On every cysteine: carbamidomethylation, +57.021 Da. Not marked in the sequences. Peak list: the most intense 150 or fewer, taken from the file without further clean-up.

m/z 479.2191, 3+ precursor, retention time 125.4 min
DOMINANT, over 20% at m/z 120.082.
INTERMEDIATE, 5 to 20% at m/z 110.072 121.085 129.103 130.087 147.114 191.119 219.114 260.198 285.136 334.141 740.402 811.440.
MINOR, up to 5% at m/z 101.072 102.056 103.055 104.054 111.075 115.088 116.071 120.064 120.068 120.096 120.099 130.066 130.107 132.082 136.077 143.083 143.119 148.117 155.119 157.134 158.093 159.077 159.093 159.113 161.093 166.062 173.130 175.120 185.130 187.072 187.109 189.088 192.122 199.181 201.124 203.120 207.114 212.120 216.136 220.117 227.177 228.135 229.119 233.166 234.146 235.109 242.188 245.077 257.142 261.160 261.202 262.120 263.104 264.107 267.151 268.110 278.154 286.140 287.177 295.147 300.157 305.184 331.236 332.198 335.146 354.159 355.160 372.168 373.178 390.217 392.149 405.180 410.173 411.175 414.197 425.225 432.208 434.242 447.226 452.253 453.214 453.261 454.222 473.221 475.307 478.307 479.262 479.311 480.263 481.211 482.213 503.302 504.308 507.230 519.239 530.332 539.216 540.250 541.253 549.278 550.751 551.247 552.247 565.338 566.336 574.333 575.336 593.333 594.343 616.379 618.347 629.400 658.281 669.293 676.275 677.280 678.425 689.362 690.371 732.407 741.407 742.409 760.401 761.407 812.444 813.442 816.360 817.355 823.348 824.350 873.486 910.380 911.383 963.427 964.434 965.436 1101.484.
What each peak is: y1 +K 147.11, y2 +M 278.15, y3 +F 425.23, y4 +D 540.25, y5 +E 669.29, y6 +F 816.36, y7 +F 963.43, y8++ +H 550.75, b2 +TS 189.09, b4 +FH 473.22, y1-H2O 129.10, y1-NH3 130.09, y4-NH3++ 262.12, a2 161.09, internal-SF-CO 207.11, internal-SF 235.11, internal-ED 245.08, internal-FH-CO 257.14, internal-DF 263.10, internal-FF-CO 267.15, internal-FH 285.14, internal-FF 295.15, internal-SFH-H2O 354.16, internal-SFH 372.17, internal-FED 392.15, internal-FHF 432.21, internal-SFHF 519.24, internal-FFED 539.22, E immonium 102.06, M immonium 104.05, H immonium 110.07, F immonium 120.08, H immonium iso1 111.08, F immonium iso1 121.09, y1-H2O iso1 130.11, y1 iso1 148.12, internal-DF iso1 264.11, internal-FH iso1 286.14, internal-SFH-H2O iso1 355.16, y4 iso1 541.25, y7 iso1 964.43, y7 iso2 965.44
Top candidate: TSFHFFEDFMK, 0.99
PTMs: none; Calculated mass: 1434.6278 Da; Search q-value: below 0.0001; Taxon: Candida albicans
Probably co-isolated: FAFDFALK/2 at m/z 479.76, with b2 219.11, y2 260.20, y3 331.24, y4 478.31, b4 481.21, y5 593.33, y6 740.40, y7 811.44

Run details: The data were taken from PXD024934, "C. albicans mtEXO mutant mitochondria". Organism of origin: Candida albicans. Experimental condition: material: isolated mitochondria; extract: FASP trypsin digest. Protein digestion was performed with trypsin. Fragmentation was carried out by HCD, with LTQ Orbitrap Elite as the instrument.